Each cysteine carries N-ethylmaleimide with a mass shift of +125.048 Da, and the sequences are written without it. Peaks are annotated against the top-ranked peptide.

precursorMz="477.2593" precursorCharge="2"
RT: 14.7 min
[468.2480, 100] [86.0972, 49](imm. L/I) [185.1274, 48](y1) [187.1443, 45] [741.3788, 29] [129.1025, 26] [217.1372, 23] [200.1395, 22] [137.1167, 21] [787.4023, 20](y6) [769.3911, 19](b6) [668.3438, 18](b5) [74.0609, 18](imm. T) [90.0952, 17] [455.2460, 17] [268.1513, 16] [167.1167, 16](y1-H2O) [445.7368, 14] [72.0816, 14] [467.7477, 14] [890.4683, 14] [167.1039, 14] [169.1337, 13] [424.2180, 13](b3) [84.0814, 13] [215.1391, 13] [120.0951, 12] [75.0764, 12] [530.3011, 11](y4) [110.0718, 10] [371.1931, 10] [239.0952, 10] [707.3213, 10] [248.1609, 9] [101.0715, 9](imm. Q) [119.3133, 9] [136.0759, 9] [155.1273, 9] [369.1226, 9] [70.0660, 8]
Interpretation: R[Label:13C(6)15N(4)]QEMITR[Label:13C(6)15N(4)]
Confidence: highly likely, 95%
Cleavages seen: 4 of 6
Protein: Glucosidase 2 subunit beta (GCS2beta, Q9VJD1)
Protein positions: 155-161
Taxon: Drosophila melanogaster

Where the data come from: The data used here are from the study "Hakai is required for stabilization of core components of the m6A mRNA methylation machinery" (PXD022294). Sample from Drosophila melanogaster. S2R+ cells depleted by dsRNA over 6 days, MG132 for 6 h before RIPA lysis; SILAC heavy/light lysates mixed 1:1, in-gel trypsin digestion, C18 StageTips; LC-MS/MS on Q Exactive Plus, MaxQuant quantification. Sample conditions: strain: S2R+; material: cells; silac mix: Hakai knockdown (heavy) vs lacZ control knockdown (light), forward. Protease used: trypsin. The spectra come from Q Exactive Plus, and fragmentation was by HCD.